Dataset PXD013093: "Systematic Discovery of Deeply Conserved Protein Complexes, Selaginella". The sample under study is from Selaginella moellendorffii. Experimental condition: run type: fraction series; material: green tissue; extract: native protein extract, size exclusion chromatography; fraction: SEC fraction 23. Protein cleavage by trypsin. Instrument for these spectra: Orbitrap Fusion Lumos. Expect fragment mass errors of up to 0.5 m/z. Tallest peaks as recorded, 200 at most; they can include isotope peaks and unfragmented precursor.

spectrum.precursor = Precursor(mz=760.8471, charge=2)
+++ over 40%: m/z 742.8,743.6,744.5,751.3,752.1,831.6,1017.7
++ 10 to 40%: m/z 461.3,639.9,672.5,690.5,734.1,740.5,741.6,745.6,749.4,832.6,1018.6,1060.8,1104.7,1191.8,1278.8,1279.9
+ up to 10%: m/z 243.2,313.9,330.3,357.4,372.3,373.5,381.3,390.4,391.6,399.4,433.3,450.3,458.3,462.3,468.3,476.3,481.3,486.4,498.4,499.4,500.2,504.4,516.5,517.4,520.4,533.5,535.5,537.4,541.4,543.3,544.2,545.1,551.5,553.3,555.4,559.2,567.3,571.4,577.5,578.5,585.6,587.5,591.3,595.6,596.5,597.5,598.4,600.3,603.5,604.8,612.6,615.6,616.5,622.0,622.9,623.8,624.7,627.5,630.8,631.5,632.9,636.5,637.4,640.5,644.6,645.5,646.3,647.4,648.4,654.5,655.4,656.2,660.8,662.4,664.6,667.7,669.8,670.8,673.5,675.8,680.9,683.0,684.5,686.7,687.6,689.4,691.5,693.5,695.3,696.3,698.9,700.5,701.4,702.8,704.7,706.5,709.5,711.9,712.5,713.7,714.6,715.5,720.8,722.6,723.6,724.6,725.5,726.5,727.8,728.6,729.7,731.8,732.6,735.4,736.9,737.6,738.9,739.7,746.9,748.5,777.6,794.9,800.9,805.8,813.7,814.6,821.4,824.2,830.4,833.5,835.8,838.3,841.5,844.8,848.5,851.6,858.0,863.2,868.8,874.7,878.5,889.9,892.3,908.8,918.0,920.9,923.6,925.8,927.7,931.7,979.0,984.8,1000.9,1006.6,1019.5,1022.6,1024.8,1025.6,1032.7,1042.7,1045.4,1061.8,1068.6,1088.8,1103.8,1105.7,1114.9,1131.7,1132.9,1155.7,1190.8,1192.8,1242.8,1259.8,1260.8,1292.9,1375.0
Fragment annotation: [(390.4, "y3 +QDK"), (461.3, "y4 +A"), (647.4, "y6 +GE"), (744.5, "y7 +P"), (831.6, "y8 +S"), (1017.7, "y9 +W"), (1104.7, "y10 +S"), (1191.8, "y11 +S"), (1278.8, "y12 +S"), (639.9, "y12^2+"), (243.2, "b2 +LE"), (330.3, "b3 +S"), (504.4, "b5 +SS"), (690.5, "b6 +W"), (777.6, "b7 +S"), (1060.8, "b10 +PGE"), (1131.7, "b11 +A"), (1259.8, "b12 +Q"), (726.5, "y7-18"), (399.4, "b4-18"), (486.4, "b5-18"), (672.5, "b6-18"), (1042.7, "b10-18"), (752.1, "precursor-18^2+"), (462.3, "y4 13C"), (648.4, "y6 13C"), (673.5, "b6-18 13C"), (691.5, "b6 13C"), (745.6, "y7 13C"), (832.6, "y8 13C"), (1018.6, "y9 13C"), (1061.8, "b10 13C"), (1105.7, "y10 13C"), (1192.8, "y11 13C"), (1279.9, "y12 13C")]
ID: LESSSWSPGEAQDK
Assignment confidence: 99%
Modified residues: none
Chemical formula: C64H97N17O26
Theoretical neutral mass: 1519.6791 Da
Precursor error: +0.4 ppm
Intensity explained: 48%
Bonds covered: 10 of 13
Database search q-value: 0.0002
Precursor neutral mass: 1519.680 Da
Stretches of unproven order: L1-E2, G9-E10, D13-K14